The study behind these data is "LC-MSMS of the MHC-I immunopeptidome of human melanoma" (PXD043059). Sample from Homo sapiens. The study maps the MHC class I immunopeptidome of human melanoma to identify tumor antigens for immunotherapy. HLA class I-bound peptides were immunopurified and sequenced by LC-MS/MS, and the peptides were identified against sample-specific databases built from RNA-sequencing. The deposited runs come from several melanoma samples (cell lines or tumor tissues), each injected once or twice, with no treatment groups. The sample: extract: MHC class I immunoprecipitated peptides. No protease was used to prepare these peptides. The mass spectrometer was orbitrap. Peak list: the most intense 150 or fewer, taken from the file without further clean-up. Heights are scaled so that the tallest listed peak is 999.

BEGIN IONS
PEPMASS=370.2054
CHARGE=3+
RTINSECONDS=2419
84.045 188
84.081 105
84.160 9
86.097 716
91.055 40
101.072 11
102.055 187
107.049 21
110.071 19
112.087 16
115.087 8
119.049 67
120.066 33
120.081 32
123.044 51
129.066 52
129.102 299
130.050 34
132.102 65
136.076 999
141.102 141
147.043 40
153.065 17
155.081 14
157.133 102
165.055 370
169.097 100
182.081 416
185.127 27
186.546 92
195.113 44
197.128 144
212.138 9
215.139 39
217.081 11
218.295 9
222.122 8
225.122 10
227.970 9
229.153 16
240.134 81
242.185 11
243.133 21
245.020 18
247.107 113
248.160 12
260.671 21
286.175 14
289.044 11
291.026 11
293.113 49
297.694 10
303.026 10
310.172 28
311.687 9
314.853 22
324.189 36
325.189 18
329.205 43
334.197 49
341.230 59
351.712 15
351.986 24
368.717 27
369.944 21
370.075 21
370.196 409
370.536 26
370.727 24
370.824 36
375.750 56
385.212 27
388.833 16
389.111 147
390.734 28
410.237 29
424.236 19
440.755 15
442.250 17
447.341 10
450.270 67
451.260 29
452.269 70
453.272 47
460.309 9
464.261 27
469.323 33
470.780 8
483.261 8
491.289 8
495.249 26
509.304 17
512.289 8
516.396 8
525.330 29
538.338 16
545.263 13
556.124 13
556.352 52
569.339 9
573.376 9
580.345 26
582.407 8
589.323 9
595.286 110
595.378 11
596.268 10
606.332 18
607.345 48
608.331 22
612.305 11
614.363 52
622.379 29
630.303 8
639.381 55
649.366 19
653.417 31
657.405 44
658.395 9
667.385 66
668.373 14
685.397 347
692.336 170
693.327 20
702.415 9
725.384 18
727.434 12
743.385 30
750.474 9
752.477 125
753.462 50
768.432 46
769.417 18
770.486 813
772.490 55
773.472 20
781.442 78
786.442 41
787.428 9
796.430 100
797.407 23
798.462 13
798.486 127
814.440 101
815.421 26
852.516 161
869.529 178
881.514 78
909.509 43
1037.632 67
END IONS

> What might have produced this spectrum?
ALRKSEIEY
Estimated confidence: 0.99

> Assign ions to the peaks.
  182.08 y1
  185.13 b2
  341.23 b3
  469.32 b4
  556.35 b5
  685.40 b6
  798.49 b7
  464.26 b8++
  293.11 y2-H2O
  538.34 b5-H2O
  667.39 b6-H2O
  668.37 b6-NH3
  334.20 b6-H2O++
  781.44 b7-NH3
  390.73 b7-H2O++
  909.51 b8-H2O
  157.13 a2
  657.41 a6
  770.49 a7
  84.05 imm E-H2O
  84.08 imm K-NH3
  86.10 imm L/I
  102.06 imm E
  112.09 imm R-NH3
  136.08 imm Y

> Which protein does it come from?
Large ribosomal subunit protein eL30 (RPL30, P62888), residues 54 to 62.